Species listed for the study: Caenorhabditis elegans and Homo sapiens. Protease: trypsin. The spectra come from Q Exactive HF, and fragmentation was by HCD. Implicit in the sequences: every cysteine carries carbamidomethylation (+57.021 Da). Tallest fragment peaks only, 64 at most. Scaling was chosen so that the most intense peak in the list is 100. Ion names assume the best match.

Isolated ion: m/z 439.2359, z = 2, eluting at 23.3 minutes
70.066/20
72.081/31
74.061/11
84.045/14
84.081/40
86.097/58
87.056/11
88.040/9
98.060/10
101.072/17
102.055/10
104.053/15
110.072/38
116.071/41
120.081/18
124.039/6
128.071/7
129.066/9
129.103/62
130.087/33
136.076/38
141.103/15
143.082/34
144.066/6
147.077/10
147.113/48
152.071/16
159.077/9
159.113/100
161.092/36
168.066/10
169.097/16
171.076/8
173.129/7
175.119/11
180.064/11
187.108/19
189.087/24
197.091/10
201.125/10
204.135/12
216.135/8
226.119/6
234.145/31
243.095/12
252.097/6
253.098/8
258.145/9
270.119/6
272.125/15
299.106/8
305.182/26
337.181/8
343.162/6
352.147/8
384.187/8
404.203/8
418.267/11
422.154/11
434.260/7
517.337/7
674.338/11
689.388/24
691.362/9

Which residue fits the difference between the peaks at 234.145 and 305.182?
Taking the difference yields 71.037, in agreement with alanine (A), residue mass 71.037.

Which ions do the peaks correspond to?
147.113 (y1 +K) | 234.145 (y2 +S) | 305.182 (y3 +A) | 418.267 (y4 +I) | 517.337 (y5 +V) | 689.388 (y7 +GD) | 189.087 (b2 +ST) | 129.103 (y1-H2O) | 130.087 (y1-NH3) | 216.135 (y2-H2O) | 201.125 (y4-NH3 2+) | 171.076 (b2-H2O) | 161.092 (a2) | 272.125 (int GDV) | 72.081 (immonium V) | 74.061 (immonium T) | 84.081 (immonium K-NH3) | 86.097 (immonium L/I) | 88.040 (immonium D)

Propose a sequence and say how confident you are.
- STGDVIASK [99%]

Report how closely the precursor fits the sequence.
With a calculated m/z of 439.2349, the error comes to +2.3 ppm.

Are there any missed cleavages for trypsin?
Zero.